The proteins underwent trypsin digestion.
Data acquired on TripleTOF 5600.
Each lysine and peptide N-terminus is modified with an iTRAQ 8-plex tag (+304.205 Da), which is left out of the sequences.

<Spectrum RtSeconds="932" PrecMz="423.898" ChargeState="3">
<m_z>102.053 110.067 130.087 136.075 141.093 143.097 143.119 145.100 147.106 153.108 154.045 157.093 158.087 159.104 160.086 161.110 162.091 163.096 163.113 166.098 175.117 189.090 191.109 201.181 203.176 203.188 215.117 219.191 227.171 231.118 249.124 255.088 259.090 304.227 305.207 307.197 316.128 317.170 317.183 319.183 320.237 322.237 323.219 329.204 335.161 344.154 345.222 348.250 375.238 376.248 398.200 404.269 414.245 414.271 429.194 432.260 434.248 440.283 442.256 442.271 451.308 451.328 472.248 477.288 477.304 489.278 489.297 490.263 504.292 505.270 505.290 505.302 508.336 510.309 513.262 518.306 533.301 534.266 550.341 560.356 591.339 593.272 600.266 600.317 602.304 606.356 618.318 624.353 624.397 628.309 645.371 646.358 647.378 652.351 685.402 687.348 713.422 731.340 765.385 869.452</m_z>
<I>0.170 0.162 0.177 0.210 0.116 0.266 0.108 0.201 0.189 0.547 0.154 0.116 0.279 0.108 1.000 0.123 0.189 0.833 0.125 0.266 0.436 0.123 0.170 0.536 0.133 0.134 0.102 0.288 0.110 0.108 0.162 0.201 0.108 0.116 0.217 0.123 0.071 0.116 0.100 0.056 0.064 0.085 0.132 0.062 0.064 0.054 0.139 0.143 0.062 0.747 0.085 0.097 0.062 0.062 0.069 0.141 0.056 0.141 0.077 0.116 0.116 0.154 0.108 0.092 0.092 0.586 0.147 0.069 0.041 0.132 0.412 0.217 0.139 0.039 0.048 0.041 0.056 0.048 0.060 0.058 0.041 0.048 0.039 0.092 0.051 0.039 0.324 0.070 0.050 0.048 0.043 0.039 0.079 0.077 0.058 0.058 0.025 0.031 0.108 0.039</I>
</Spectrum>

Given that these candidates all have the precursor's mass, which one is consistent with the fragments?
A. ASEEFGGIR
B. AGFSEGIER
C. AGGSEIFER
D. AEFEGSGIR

Best fit: D
The b and y ions that match come to 3 for A, 2 for B, 2 for C and 9 for D.

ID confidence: probable
Identified fragments: {"y1": 175.117, "y3": 345.222, "a1": 348.250, "b1": 376.248, "y4-H2O": 414.245, "y4": 432.260, "y5-NH3": 472.248, "a2": 477.304, "y5": 489.278, "b2": 505.290, "y6-H2O": 600.317, "y6": 618.318, "a3": 624.353, "b3": 652.351, "y7": 765.385}